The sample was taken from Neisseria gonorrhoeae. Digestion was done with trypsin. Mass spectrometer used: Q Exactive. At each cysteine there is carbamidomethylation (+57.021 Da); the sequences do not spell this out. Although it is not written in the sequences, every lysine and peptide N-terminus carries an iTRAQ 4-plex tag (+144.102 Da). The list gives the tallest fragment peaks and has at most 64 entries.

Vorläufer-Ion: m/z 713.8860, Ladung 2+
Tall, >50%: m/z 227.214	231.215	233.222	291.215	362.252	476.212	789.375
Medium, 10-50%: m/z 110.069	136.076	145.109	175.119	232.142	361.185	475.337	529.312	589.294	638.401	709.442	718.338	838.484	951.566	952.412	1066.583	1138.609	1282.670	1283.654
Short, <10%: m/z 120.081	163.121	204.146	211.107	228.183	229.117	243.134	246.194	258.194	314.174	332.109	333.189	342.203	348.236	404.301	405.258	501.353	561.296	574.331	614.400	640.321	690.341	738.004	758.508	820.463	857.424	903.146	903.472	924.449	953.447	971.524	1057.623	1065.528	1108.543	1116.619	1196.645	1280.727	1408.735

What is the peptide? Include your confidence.
SEDLEAYLAK [99%]

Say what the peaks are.
476.212 (b3), 291.215 (y1), 362.252 (y2), 789.375 (b6), 718.338 (b5), 145.109 (cleaved tag), 638.401 (y4), 589.294 (b4), 709.442 (y5), 475.337 (y3), 838.484 (y6), 232.142 (b1), 136.076 (Imm-Y), 951.566 (y7), 361.185 (b2), 1066.583 (y8), 690.341 (a5), 229.117 (int(DL)), 204.146 (a1), 1065.528 (b8), 333.189 (a2), 820.463 (y6-H2O), 314.174 (int(LEA)), 243.134 (int(LE))

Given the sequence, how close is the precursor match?
Since the calculated m/z is 713.8870, the error works out to -1.4 ppm.

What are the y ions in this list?
y1, y2, y3, y4, y5, y6, y7 and y8.

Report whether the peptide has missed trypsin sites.
Zero missed sites.